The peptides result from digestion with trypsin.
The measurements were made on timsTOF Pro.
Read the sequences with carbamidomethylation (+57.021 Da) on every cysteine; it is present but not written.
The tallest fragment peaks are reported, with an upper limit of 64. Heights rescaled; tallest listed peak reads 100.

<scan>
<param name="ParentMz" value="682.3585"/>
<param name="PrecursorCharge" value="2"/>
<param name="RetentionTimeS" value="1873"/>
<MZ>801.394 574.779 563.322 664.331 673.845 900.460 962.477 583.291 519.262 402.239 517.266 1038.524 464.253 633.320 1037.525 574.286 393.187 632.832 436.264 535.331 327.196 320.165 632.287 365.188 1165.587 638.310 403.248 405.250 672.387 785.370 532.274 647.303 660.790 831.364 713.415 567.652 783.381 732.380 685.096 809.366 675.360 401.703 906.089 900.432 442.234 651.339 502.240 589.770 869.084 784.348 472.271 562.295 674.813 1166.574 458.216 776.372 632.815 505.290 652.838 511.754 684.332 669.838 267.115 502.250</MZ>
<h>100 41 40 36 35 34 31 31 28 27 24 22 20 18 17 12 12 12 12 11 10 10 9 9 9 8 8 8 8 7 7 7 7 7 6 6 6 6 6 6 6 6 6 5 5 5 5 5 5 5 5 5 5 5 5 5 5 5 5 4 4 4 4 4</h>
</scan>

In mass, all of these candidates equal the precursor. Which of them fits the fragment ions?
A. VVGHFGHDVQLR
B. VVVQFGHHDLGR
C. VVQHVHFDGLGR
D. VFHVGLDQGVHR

C, which is VVQHVHFDGLGR. In terms of matched b and y ions, the counts are 3 for A, 3 for B, 13 for C and 2 for D.

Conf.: 0.99
Peak assignments: 801.394 is y7+ | 574.779 is y10-NH3++ | 563.322 is b5+ | 664.331 is y6+ | 673.845 is precursor-NH3++ | 900.460 is y8+ | 962.477 is b8+ | 583.291 is y10++ | 519.262 is y9++ | 402.239 is y4+ | 517.266 is y5+ | 1038.524 is y9+ isotope | 464.253 is b4+ | 1037.525 is y9+ | 574.286 is y10-H2O++ | 632.832 is y11++ | 436.264 is a4+ | 535.331 is a5+ | 327.196 is b3+ | 365.188 is int. VQH | 1165.587 is y10+ | 647.303 is y6-NH3+ | 783.381 is y7-H2O+ | 502.250 is int. QHVH